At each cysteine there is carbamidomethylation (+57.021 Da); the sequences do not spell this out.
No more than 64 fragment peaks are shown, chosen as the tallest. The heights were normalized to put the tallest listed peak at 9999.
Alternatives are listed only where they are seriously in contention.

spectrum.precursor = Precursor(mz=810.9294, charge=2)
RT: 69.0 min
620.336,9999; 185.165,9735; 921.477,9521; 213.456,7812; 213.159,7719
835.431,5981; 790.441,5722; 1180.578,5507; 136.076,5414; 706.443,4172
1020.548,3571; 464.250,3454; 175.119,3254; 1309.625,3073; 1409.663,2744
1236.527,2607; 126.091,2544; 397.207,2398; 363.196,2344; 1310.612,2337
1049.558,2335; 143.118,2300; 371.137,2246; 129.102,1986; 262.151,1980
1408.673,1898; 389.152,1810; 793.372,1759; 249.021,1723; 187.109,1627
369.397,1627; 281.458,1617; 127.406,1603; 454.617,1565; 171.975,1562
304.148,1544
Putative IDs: {"LVVECVMK[Acetyl]GVTSTR": "99%"}
Molecular formula: C68H121N19O22S2
Mass error: +4.2 ppm
Intensity explained: 58%
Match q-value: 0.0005
From protein: Fatty acid-binding protein, adipocyte (FABP4, P15090)
Taxon: Homo sapiens
Measured neutral mass: 1619.844 Da
Residues whose order the peaks leave open: L1-V2, G9-V10, S12-T13
Peaks accounted for:
620.336,9999 (y6); 185.165,9735 (a2); 921.477,9521 (y8); 213.456,7812 (unassigned); 213.159,7719 (b2)
835.431,5981 (unassigned); 790.441,5722 (y7); 1180.578,5507 (y10); 136.076,5414 (unassigned); 706.443,4172 (unassigned)
1020.548,3571 (y9); 464.250,3454 (y4); 175.119,3254 (y1); 1309.625,3073 (y11); 1409.663,2744 (unassigned)
1236.527,2607 (unassigned); 126.091,2544 (immonium K(ac)-NH3); 397.207,2398 (unassigned); 363.196,2344 (y3); 1310.612,2337 (unassigned)
1049.558,2335 (unassigned); 143.118,2300 (immonium K(ac)); 371.137,2246 (VEC-H2O internal); 129.102,1986 (unassigned); 262.151,1980 (unassigned)
1408.673,1898 (y12); 389.152,1810 (VEC internal); 793.372,1759 (unassigned); 249.021,1723 (unassigned); 187.109,1627 (unassigned)
369.397,1627 (unassigned); 281.458,1617 (unassigned); 127.406,1603 (unassigned); 454.617,1565 (unassigned); 171.975,1562 (unassigned)
304.148,1544 (unassigned)

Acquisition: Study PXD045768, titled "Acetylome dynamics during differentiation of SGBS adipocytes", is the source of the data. The sample is from Homo sapiens. Urea lysis, reduction/alkylation, tryptic digestion, acetyl-lysine peptide immunoaffinity enrichment (PTMScan); label-free nanoLC C18 170 min gradient, Q Exactive HF positive-mode DDA top 10. The sample: strain: SGBS; material: differentiating adipocytes (cells); treatment: adipogenic differentiation; extract: acetyl-lysine immunoaffinity enriched peptides. The protease used was trypsin. Mass spectrometer used: Q Exactive HF.